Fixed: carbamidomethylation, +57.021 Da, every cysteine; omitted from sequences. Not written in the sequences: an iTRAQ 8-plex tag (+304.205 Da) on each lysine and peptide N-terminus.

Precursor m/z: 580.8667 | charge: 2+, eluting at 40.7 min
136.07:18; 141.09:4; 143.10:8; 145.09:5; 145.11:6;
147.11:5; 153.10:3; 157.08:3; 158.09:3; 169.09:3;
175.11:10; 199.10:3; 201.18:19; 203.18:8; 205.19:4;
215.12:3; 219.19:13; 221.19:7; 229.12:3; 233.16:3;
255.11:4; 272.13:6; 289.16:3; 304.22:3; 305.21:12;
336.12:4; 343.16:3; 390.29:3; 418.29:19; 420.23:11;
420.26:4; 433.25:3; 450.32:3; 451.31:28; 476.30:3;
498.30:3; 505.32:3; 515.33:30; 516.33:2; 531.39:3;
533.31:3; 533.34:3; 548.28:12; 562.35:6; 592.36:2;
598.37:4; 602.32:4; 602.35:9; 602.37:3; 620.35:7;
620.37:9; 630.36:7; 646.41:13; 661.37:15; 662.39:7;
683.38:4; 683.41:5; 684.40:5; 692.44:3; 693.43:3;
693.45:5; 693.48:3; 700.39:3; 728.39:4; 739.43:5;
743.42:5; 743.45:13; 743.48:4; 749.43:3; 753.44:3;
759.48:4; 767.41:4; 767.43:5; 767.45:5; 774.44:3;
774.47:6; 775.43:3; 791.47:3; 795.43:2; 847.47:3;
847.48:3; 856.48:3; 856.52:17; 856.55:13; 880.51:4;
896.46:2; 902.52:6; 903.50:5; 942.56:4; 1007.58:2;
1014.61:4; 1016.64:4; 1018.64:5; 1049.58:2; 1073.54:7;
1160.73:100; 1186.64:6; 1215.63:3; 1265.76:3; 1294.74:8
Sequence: IIDLLNR 90%
Mods: only the fixed ones
Intensity explained: 29%
Order not fixed by the main ion series: N6-R7
Peak assignments: 158.09 y1-NH3; 272.13 y2-NH3; 289.16 y2; 418.29 b1; 498.30 y4-NH3; 515.33 y4; 531.39 b2; 630.36 y5; 646.41 b3; 743.45 y6; 759.48 b4; 1160.73 precursor

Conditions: The analysed material came from Arachis hypogaea. Experimental condition: run type: fraction series; material: shell; extract: high-pH reversed-phase peptide fraction; itraq channels: mixed treatment conditions. Proteins were subjected to digestion with trypsin. For these measurements the instrument was TripleTOF 5600.